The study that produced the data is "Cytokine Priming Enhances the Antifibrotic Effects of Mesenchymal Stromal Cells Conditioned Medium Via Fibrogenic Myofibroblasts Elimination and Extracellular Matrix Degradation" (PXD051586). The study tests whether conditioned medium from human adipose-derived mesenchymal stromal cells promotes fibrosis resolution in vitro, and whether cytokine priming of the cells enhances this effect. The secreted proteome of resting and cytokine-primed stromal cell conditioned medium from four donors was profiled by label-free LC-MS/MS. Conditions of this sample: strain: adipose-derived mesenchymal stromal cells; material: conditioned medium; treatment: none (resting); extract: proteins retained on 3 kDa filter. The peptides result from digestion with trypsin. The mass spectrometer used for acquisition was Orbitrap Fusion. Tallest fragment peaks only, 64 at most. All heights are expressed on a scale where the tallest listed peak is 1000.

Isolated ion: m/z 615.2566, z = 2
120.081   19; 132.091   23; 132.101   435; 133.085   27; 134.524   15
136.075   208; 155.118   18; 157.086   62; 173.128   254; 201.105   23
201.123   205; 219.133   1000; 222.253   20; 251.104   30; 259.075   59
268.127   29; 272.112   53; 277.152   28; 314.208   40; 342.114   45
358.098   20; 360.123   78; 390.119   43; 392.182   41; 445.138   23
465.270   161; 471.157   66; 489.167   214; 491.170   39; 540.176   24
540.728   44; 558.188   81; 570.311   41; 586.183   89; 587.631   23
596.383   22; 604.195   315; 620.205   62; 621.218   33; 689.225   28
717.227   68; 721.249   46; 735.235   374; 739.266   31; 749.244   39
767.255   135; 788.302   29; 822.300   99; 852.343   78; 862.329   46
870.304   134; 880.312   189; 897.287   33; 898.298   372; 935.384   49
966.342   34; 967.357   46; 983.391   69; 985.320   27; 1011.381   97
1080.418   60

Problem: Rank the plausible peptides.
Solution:
1. MPC(+58.01)TEDYLSL	99%

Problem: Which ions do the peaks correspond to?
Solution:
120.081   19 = unknown; 132.091   23 = unknown; 132.101   435 = y1; 133.085   27 = unknown; 134.524   15 = unknown
136.075   208 = Imm-Y; 155.118   18 = unknown; 157.086   62 = unknown; 173.128   254 = unknown; 201.105   23 = a2
201.123   205 = y2-H2O; 219.133   1000 = y2; 222.253   20 = unknown; 251.104   30 = unknown; 259.075   59 = int. PC(+58.01)
268.127   29 = unknown; 272.112   53 = unknown; 277.152   28 = unknown; 314.208   40 = y3-H2O; 342.114   45 = int. PC(+58.01)T-H2O
358.098   20 = unknown; 360.123   78 = int. PC(+58.01)T; 390.119   43 = b3; 392.182   41 = int. DYL; 445.138   23 = unknown
465.270   161 = unknown; 471.157   66 = unknown; 489.167   214 = int. PC(+58.01)TE; 491.170   39 = b4; 540.176   24 = unknown
540.728   44 = unknown; 558.188   81 = unknown; 570.311   41 = unknown; 586.183   89 = unknown; 587.631   23 = unknown
596.383   22 = unknown; 604.195   315 = int. PC(+58.01)TED; 620.205   62 = b5; 621.218   33 = unknown; 689.225   28 = unknown
717.227   68 = b6-H2O; 721.249   46 = unknown; 735.235   374 = b6; 739.266   31 = unknown; 749.244   39 = unknown
767.255   135 = int. PC(+58.01)TEDY; 788.302   29 = unknown; 822.300   99 = unknown; 852.343   78 = unknown; 862.329   46 = unknown
870.304   134 = a7; 880.312   189 = unknown; 897.287   33 = unknown; 898.298   372 = b7; 935.384   49 = unknown
966.342   34 = unknown; 967.357   46 = unknown; 983.391   69 = y8-H2O; 985.320   27 = unknown; 1011.381   97 = b8
1080.418   60 = b9-H2O